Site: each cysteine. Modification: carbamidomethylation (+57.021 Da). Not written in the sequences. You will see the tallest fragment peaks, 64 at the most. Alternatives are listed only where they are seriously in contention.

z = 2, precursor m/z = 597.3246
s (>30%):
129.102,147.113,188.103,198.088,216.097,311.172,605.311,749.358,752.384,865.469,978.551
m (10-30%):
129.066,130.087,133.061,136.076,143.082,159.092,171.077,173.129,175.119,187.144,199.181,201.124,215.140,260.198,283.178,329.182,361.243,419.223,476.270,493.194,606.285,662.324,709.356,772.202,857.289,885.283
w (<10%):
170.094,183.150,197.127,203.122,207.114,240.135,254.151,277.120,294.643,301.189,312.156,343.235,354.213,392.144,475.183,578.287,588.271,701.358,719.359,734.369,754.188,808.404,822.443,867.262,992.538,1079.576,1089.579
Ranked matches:
#1 NTLIFEDTIK (confidence 0.99)
PTMs: none
Molecular formula: C54H88N12O18
Calculated mass: 1192.6340 Da
Precursor mass error: +0.6 ppm
Explained intensity: 60%
Cleavages seen: 8 of 9
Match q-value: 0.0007
Measured neutral mass: 1192.635 Da
Peaks accounted for: 147.11: y1, 260.20: y2, 361.24: y3, 476.27: y4, 605.31: y5, 752.38: y6, 865.47: y7, 978.55: y8, 216.10: b2, 329.18: b3, 129.10: y1-H2O, 130.09: y1-NH3, 343.24: y3-H2O, 294.64: y5-NH3++, 734.37: y6-H2O, 198.09: b2-H2O, 311.17: b3-H2O, 312.16: b3-NH3, 701.36: b6-NH3, 188.10: a2, 301.19: a3, 187.14: internal TL-CO, 197.13: internal TL-H2O, 215.14: internal TL, 277.12: internal FE, 392.14: internal FED, 493.19: internal FEDT

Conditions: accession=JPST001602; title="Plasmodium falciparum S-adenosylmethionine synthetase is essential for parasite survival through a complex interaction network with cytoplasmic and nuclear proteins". Proteins were cut into peptides with trypsin. Frag. method: HCD.